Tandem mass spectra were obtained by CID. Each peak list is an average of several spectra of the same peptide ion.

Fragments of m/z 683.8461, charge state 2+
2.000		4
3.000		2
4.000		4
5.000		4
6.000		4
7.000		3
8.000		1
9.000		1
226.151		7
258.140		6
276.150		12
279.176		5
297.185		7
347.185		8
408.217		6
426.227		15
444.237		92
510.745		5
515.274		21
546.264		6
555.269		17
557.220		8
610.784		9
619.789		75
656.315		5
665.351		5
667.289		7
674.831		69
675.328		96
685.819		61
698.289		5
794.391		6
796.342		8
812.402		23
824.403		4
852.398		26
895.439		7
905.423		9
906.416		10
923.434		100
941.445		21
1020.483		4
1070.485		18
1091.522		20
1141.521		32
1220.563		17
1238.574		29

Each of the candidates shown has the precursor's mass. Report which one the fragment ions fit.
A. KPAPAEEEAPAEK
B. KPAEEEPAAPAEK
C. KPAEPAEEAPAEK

B fits best. The b and y ion matches total 18 for A, 22 for B and 20 for C.

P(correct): 0.99
Peak assignments:
| m/z | ion |
|---|---|
| 276.150 | y2 |
| 347.185 | y3 |
| 444.237 | y4 |
| 515.274 | y5 |
| 812.402 | y8 |
| 941.445 | y9 |
| 1070.485 | y10 |
| 1141.521 | y11 |
| 1238.574 | y12 |
| 619.789 | y12^2 |
| 226.151 | b2 |
| 297.185 | b3 |
| 426.227 | b4 |
| 555.269 | b5 |
| 852.398 | b8 |
| 923.434 | b9 |
| 1020.483 | b10 |
| 510.745 | b10^2 |
| 1091.522 | b11 |
| 546.264 | b11^2 |
| 1220.563 | b12 |
| 610.784 | b12^2 |
| 258.140 | y2-H2O |
| 665.351 | y7-H2O |
| 794.391 | y8-H2O |
| 279.176 | b3-H2O |
| 408.217 | b4-H2O |
| 667.289 | b6-NH3 |
| 905.423 | b9-H2O |
| 824.403 | a8 |
| 895.439 | a9 |
| 674.831 | p-H2O^2 |
| 675.328 | p-NH3^2 |